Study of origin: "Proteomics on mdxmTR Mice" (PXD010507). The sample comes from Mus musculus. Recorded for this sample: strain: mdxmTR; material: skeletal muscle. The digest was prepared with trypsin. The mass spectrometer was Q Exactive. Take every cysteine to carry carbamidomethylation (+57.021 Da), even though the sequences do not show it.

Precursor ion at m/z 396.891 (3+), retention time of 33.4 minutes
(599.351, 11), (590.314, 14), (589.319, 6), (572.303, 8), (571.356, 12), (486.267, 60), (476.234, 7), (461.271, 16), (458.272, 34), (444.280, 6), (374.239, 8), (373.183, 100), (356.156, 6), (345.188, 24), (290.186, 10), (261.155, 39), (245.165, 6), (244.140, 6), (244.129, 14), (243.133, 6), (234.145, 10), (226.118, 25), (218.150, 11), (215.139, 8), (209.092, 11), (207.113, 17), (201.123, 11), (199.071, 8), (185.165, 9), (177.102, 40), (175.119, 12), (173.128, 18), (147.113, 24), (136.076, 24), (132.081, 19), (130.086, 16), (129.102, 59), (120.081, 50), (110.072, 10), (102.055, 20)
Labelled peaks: 147.11 = y1, 261.16 = y2, 374.24 = y3, 461.27 = y4, 590.31 = y5, 244.14 = b2, 373.18 = b3, 486.27 = b4, 599.35 = b5, 129.10 = y1-H2O, 130.09 = y1-NH3, 244.13 = y2-NH3, 572.30 = y5-H2O, 356.16 = b3-NH3, 345.19 = a3, 458.27 = a4, 571.36 = a5, 173.13 = SL-CO internal, 201.12 = SL internal, 215.14 = EL-CO internal, 243.13 = EL internal, 102.06 = E immonium
Hits:
1) RSELLESLNK (99%)
Modified residues: none
Chemical formula: C50H89N15O18
Bonds covered: 8 of 9
From protein: Pregnancy zone protein (Pzp, Q61838)
Residues: 1175-1184
Residues the ladder does not order: R1-S2